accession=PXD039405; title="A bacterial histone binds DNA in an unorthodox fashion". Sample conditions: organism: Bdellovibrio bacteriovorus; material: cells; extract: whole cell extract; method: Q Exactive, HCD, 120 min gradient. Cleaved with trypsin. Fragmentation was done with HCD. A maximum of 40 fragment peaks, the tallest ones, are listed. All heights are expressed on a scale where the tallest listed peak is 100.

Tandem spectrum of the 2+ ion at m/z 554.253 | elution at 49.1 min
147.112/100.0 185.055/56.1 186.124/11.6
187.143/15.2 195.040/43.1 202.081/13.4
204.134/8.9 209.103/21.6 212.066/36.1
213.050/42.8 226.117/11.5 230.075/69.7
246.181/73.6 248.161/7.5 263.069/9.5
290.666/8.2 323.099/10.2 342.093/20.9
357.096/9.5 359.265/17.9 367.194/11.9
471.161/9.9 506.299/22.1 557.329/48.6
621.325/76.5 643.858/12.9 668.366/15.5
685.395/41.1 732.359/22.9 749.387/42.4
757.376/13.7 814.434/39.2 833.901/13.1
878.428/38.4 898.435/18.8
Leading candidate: DNEQDM[Oxidation]IVK
ID confidence: 99%
Modifications: oxidation on M6 | Theoretical neutral mass: 1106.4914 Da | Intensity explained: 66% | Bonds covered: 7 of 8 | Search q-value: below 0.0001 | Precursor neutral mass: 1106.491 Da
Fragment annotation: y1 (147.11) | y5 (621.33) | y2 (246.18) | b2 (230.08) | y5-CH4SO (557.33) | b2-NH3 (213.05) | y6 (749.39) | y7-CH4SO (814.43) | y7 (878.43) | b2-H2O (212.07) | y6-NH3 (732.36) | y4 (506.30) | b3-NH3 (342.09) | y3 (359.27) | a2 (202.08) | int. DM[Oxidation] (263.07)